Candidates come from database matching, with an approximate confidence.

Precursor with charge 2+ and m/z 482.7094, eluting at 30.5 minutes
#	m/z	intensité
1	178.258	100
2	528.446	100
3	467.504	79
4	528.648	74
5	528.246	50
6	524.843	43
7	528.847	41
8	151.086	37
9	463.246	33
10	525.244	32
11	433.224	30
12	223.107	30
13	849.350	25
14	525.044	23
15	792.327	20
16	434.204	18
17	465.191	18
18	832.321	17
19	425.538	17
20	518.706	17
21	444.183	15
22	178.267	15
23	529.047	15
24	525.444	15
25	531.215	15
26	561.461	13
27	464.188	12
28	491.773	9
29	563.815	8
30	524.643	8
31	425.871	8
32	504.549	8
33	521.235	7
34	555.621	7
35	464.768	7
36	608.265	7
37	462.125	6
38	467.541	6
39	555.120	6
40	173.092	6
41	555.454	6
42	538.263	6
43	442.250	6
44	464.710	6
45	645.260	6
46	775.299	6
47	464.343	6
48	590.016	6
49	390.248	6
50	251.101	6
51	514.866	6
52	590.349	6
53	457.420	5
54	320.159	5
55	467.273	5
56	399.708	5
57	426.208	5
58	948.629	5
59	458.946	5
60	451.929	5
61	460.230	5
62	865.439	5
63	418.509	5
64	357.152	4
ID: NNQSSNFGP, 90%
Mods: none
Chemical formula: C39H57N13O16
Theoretical neutral mass: 963.4046 Da
Precursor mass error: -0.4 ppm
Share of listed intensity explained: 13%
Bond coverage: 6 of 8
Precursor neutral mass: 963.404 Da
Residues the ladder does not order: N1-Q3
Explained peaks:
- 173.092: y2
- 320.159: y3
- 357.152: b3
- 434.204: y4
- 444.183: b4
- 521.235: y5
- 531.215: b5
- 608.265: y6
- 645.260: b6
- 775.299: b7-NH3
- 792.327: b7
- 832.321: b8-NH3
- 849.350: b8

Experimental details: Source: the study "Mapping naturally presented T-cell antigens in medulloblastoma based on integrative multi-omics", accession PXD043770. Organism of origin: Homo sapiens. Sample details: material: brain tumor tissue; clinical group: medulloblastoma; extract: HLA class I immunoprecipitation (W6/32). The spectra come from peptides that were not subjected to protease digestion. Fragmentation: CID; instrument: Orbitrap Fusion Lumos.